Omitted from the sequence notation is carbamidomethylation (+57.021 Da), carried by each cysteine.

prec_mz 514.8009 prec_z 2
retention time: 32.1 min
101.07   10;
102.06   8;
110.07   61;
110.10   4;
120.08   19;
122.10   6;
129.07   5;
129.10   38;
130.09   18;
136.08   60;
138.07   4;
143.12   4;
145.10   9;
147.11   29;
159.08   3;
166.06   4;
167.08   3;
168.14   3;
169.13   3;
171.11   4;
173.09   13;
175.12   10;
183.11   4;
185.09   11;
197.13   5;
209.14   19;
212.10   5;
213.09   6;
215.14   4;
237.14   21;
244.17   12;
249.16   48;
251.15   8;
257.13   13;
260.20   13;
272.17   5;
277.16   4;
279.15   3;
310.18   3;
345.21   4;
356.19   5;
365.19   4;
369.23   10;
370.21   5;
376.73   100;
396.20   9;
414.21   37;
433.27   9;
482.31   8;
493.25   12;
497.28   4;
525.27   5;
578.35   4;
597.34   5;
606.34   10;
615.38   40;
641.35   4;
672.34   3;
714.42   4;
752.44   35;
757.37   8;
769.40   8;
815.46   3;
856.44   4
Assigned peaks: {"y1": 147.11, "y2": 260.20, "y6": 615.38, "y7": 752.44, "y7^2": 376.73, "y8^2": 433.27, "b2": 277.16, "b3": 414.21, "b6": 641.35, "b7": 769.40, "y1-H2O": 129.10, "y1-NH3": 130.09, "b3-H2O": 396.20, "a2": 249.16, "internal GA": 129.07, "internal HV-CO": 209.14, "internal HV": 237.14, "internal IH": 251.15, "internal GAQ": 257.13, "internal VGAQ": 356.19, "internal HVGA": 365.19, "internal GAQL": 370.21, "imm(Q)": 101.07, "imm(H)": 110.07, "imm(Y)": 136.08}
Possible sequences:
- YIHVGAQLK [firm, 99%]
Error: +5.6 ppm
Cleavages seen: 6 of 8
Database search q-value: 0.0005
From protein: Unconventional myosin-Id (MYO1D, O94832)
Taxon: Homo sapiens
Specificity: one end was not made by the enzyme
Order not shown by the fragments: V4-A6

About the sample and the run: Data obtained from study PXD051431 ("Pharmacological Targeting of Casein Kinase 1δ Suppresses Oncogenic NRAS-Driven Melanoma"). The specimen is from Homo sapiens. The study asks how oncogenic NRAS Q61 mutants are stabilised in melanoma and identifies CK1δ and the deubiquitinase USP46 as regulators. Tandem affinity purification coupled to mass spectrometry was used to find interactors of FLAG-S-tagged NRAS Q61R and USP46, compared with an empty vector control, in melanoma cells. The sample: strain: SK-MEL-103; material: cells; treatment: bait: FLAG-S-NRAS Q61R; extract: tandem affinity purification (anti-FLAG then S-protein). Proteolytic enzyme: trypsin. The instrument was Q Exactive, and the fragmentation method was HCD.